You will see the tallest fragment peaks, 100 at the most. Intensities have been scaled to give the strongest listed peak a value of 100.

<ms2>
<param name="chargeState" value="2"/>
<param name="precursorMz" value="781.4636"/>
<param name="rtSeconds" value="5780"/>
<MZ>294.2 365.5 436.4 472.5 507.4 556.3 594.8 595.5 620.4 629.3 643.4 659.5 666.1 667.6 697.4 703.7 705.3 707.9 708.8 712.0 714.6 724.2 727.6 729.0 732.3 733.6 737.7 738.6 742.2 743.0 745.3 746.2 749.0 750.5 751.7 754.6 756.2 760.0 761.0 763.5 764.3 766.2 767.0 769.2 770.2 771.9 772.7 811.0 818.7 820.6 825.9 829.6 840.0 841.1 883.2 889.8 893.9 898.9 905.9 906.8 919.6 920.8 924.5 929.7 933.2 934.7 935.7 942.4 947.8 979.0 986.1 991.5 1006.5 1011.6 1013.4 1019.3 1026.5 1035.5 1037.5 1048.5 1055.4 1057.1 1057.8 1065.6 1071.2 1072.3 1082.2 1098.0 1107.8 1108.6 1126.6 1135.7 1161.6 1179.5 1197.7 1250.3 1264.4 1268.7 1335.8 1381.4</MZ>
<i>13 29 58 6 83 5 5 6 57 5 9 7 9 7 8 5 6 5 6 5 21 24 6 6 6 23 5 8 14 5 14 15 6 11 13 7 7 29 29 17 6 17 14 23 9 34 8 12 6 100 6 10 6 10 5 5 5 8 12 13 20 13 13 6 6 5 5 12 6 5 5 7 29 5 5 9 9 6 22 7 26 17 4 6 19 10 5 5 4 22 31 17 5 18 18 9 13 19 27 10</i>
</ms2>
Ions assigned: 294.2: y2 +LR(+6), 365.5: y3 +A, 436.4: y4 +A, 507.4: y5 +A, 620.4: y6 +L, 733.6: y7 +L, 820.6: y8 +S, 919.6: y9 +V, 1006.5: y10 +S, 1135.7: y11 +E, 1335.8: y13 +AE, 556.3: b5, 643.4: b6 +S, 742.2: b7 +V, 829.6: b8 +S, 942.4: b9 +L, 1126.6: b11 +LA, 1197.7: b12 +A, 1268.7: b13 +A, 924.5: b9-H2O, 1037.5: b10-H2O, 1108.6: b11-H2O, 920.8: y9 isotope
Matches:
1. LIAEESVSLLAAALR(+6) (prob. 99%)
Modified residues: a heavy SILAC label on R15; Chemical formula: C63[13C]6H122N18O22; Theoretical neutral mass: 1560.9182 Da; Bonds covered: 11 of 14; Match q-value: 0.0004; From protein: Monofunctional C1-tetrahydrofolate synthase, mitochondrial (Mthfd1l, Q3V3R1); Protein positions: 311-325; Observed mass: 1560.913 Da; Order not shown by the fragments: A3-E4, L14-R15

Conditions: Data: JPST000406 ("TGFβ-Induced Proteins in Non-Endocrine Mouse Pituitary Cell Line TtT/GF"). The sample originates from Mus musculus. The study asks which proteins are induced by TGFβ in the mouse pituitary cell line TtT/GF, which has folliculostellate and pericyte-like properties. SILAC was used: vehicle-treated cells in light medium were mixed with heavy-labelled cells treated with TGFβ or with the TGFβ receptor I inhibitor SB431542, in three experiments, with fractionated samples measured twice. Experimental condition: strain: TtT/GF; material: cultured cells; silac mix: vehicle (light) and TGFβ (heavy); fraction: fraction 4. For digestion, trypsin was used. MS instrument: LTQ Orbitrap. The fragment scans are low resolution (about ±0.5 m/z).